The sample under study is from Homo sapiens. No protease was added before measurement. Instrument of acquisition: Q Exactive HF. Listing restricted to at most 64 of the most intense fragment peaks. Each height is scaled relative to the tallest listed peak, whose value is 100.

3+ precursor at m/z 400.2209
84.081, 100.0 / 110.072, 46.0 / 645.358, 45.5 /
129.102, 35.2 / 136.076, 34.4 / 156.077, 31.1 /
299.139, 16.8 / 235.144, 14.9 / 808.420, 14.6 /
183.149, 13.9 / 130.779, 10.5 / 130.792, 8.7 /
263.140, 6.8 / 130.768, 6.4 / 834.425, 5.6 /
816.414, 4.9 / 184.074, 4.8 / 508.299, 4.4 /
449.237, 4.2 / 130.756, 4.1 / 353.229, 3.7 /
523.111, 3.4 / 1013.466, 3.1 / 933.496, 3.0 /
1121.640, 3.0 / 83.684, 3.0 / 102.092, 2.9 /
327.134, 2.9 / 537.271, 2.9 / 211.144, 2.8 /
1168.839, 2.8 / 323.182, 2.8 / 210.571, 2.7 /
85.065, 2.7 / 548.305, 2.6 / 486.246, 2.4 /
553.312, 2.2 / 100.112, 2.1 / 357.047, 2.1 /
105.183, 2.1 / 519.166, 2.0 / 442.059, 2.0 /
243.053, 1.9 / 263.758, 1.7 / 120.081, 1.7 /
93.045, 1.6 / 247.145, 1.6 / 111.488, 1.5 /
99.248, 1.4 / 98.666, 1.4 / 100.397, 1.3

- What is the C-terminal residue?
  Residue: histidine (H).

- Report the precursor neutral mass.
  Evaluating 3 × (m/z − 1.00728) gives 1197.641 Da.

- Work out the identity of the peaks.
  156.077,y1 +H
449.237,y3 +RH
548.305,y4 +V
645.358,y5 +P
323.182,y5(2+)
808.420,y6 +Y
486.246,y7(2+) +Y
211.144,b2-NH3
537.271,b4-NH3
353.229,int(PVR)
84.081,Imm-K-NH3
110.072,Imm-H
136.076,Imm-Y

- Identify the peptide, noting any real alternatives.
  KVYYPVRHH (0.99)

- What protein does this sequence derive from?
  Transformation/transcription domain-associated protein (TRRAP, Q9Y4A5), residues 1972 to 1980.